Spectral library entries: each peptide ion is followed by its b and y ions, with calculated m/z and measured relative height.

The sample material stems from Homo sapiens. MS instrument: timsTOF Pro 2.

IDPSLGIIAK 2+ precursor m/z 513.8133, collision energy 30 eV
331.234 Th / 406 <y3>
444.318 Th / 796 <y4>
501.340 Th / 728 <y5>
614.424 Th / 372 <y6>
701.456 Th / 813 <y7>
798.508 Th / 999 <y8>

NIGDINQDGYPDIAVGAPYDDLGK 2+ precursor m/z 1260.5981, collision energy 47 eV
317.218 Th / 215 <y3>
400.183 Th / 450 <b4>
432.245 Th / 568 <y4>
513.267 Th / 215 <b5>
547.272 Th / 196 <y5>
627.310 Th / 999 <b6>
755.368 Th / 196 <b7>
807.388 Th / 960 <y7>
870.395 Th / 411 <b8>
935.447 Th / 646 <y9>
1034.515 Th / 842 <y10>
1090.480 Th / 196 <b10>
1105.552 Th / 470 <y11>
1218.636 Th / 450 <y12>
1302.560 Th / 431 <b12>
1415.644 Th / 450 <b13>
1430.716 Th / 490 <y14>
1486.681 Th / 196 <b14>
1585.749 Th / 196 <b15>
1650.801 Th / 431 <y16>

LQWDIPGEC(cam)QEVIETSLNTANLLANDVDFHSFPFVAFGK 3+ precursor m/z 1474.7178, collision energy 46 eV
543.256 Th / 588 <b4>
656.340 Th / 548 <b5>
806.893 Th / 999 <y14(2+)>
1012.517 Th / 490 <y18(2+)>
1069.539 Th / 470 <y19(2+)>
1155.581 Th / 666 <y21(2+)>
1269.145 Th / 842 <y23(2+)>

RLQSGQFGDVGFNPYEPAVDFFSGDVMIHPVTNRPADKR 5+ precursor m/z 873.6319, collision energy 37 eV
303.214 Th / 972 <y2>
398.251 Th / 904 <b3>
409.219 Th / 621 <b7(2+)>
418.241 Th / 351 <y3>
437.730 Th / 580 <b8(2+)>
485.283 Th / 567 <b4>
495.244 Th / 742 <b9(2+)>
542.305 Th / 149 <b5>
544.778 Th / 999 <b10(2+)>
573.289 Th / 621 <b11(2+)>
577.325 Th / 594 <y10(2+)>
645.855 Th / 688 <y11(2+)>
646.823 Th / 702 <b12(2+)>
670.363 Th / 661 <b6>
702.397 Th / 797 <y12(2+)>
703.844 Th / 904 <b13(2+)>
752.371 Th / 338 <b14(2+)>
767.917 Th / 378 <y13(2+)>
817.451 Th / 567 <y14(2+)>
833.902 Th / 149 <b15(2+)>
874.453 Th / 432 <b8>
874.965 Th / 580 <y15(2+)>
898.424 Th / 486 <b16(2+)>
903.476 Th / 675 <y16(2+)>
946.992 Th / 742 <y17(2+)>
957.522 Th / 351 <y8>
989.480 Th / 756 <b9>
1020.526 Th / 310 <y18(2+)>
1088.548 Th / 607 <b10>
1094.060 Th / 635 <y19(2+)>
1145.570 Th / 742 <b11>
1151.573 Th / 338 <y20(2+)>
1153.644 Th / 594 <y10>
1201.108 Th / 364 <y21(2+)>
1285.153 Th / 580 <y23(2+)>
1292.638 Th / 878 <b12>
1406.681 Th / 446 <b13>
1431.206 Th / 297 <y25(2+)>
1479.732 Th / 770 <y26(2+)>

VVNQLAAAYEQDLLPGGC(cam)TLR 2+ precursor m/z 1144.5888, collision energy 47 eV
389.251 Th / 61 <y3>
441.246 Th / 555 <b4>
549.281 Th / 61 <y4>
554.330 Th / 294 <b5>
606.303 Th / 178 <y5>
625.367 Th / 67 <b6>
663.324 Th / 178 <y6>
696.404 Th / 278 <b7>
760.377 Th / 999 <y7>
767.441 Th / 172 <b8>
873.461 Th / 122 <y8>
930.504 Th / 205 <b9>
986.545 Th / 128 <y9>
1059.547 Th / 172 <b10>
1101.572 Th / 155 <y10>
1229.631 Th / 183 <y11>
1302.632 Th / 61 <b12>
1358.673 Th / 166 <y12>
1415.717 Th / 61 <b13>
1521.737 Th / 128 <y13>
1528.801 Th / 283 <b14>
1663.811 Th / 133 <y15>

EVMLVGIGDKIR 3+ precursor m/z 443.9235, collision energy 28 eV
288.203 Th / 186 <y2>
379.730 Th / 239 <y7(2+)>
416.298 Th / 354 <y3>
429.264 Th / 248 <y8(2+)>
473.243 Th / 221 <b4>
531.325 Th / 495 <y4>
572.311 Th / 239 <b5>
588.346 Th / 999 <y5>
701.430 Th / 274 <y6>
742.417 Th / 106 <b7>
758.452 Th / 477 <y7>
857.520 Th / 256 <y8>

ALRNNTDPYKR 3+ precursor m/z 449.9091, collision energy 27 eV
282.169 Th / 136 <y4(2+)>
303.214 Th / 304 <y2>
341.230 Th / 174 <b3>
455.272 Th / 210 <b4>
466.277 Th / 163 <y3>
563.330 Th / 999 <y4>
569.315 Th / 149 <b5>
582.299 Th / 196 <y9(2+)>
587.304 Th / 33 <b10(2+)>
638.841 Th / 174 <y10(2+)>
670.363 Th / 188 <b6>
678.357 Th / 136 <y5>
779.405 Th / 61 <y6>
785.390 Th / 210 <b7>